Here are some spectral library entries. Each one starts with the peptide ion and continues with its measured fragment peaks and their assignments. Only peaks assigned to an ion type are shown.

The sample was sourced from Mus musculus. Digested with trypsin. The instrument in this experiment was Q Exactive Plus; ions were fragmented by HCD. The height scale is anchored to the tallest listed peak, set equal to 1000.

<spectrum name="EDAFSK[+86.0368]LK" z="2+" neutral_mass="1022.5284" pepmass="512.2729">
<mz>102.055 120.081 129.103 130.087 147.113 217.081 227.067 245.077 260.197 274.177 284.162 298.105 302.172 431.231 449.242 474.330 543.355 561.364 690.421 708.434 779.467 894.493</mz>
<height>121 1000 172 154 259 116 203 217 277 54 64 56 253 111 84 208 65 847 61 342 200 65</height>
<label>"a1" "immonium F" "y1-H2O" "y1-NH3" "y1" "a2" "b2-H2O" "b2" "y2" "int SK[+86.0368]-CO" "int SK[+86.0368]-H2O" "b3-H2O" "int SK[+86.0368]" "int FSK[+86.0368]-H2O" "int FSK[+86.0368]" "y3" "y4-H2O" "y4" "y5-H2O" "y5" "y6" "y7"</label>
</spectrum>
Assignment confidence: 90%

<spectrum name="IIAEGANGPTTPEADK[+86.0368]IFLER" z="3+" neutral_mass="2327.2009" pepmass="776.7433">
<mz>120.081 175.119 181.098 199.109 199.181 201.088 227.104 227.175 261.160 298.212 304.162 329.145 330.167 413.167 417.249 564.318 627.302 652.349 652.847 677.405 891.536 1006.559 1077.604 1206.645 1303.697</mz>
<height>279 483 124 387 942 113 364 447 99 114 262 108 91 171 281 697 100 216 277 589 502 346 517 306 1000</height>
<label>"immonium F" "y1" "int PT-H2O" "int PT" "a2" "int AE" "int PE" "b2" "int IF" "b3" "y2" "int AEGA" "int DK[+86.0368]" "int PEAD" "y3" "y4" "int PEADK[+86.0368]" "y10²⁺" "y10²⁺ M+1" "y5" "y6" "y7" "y8" "y9" "y10"</label>
</spectrum>
Assignment confidence: 90%

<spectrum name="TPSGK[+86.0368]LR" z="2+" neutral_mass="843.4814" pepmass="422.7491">
<mz>157.097 158.092 171.113 175.119 185.093 199.108 271.177 272.163 288.204 341.183 359.194 372.225 456.249 502.337 559.359 628.381 629.364 646.390 743.444</mz>
<height>64 33 151 182 41 63 40 22 58 22 91 186 20 26 275 62 37 1000 148</height>
<label>"int PS-CO" "y1-NH3" "a2" "y1" "int PS" "b2" "y2-NH3" "int GK[+86.0368]" "y2" "int SGK[+86.0368]-H2O" "int SGK[+86.0368]" "y6²⁺" "int PSGK[+86.0368]" "y3" "y4" "y5-H2O" "y5-NH3" "y5" "y6"</label>
</spectrum>
Assignment confidence: 90%

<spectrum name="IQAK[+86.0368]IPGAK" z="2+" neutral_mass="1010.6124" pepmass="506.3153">
<mz>129.103 130.087 147.113 155.082 214.156 218.151 225.124 226.119 242.151 258.182 275.172 286.177 313.188 354.215 372.225 399.261 414.237 485.310 509.311 510.297 527.322 699.445 770.480 881.514 898.538</mz>
<height>44 26 60 31 16 52 85 66 138 17 60 144 31 47 1000 39 49 122 29 17 21 50 259 63 45</height>
<label>"y1-H2O" "y1-NH3" "y1" "int PG" "a2" "y2" "b2-NH3" "int PGA" "b2" "int AK[+86.0368]-CO" "y3" "int AK[+86.0368]" "b3" "y4-H2O" "y4" "int AK[+86.0368]I" "int QAK[+86.0368]" "y5" "b4-H2O" "b4-NH3" "b4" "y6" "y7" "y8-NH3" "y8"</label>
</spectrum>
Assignment confidence: 90%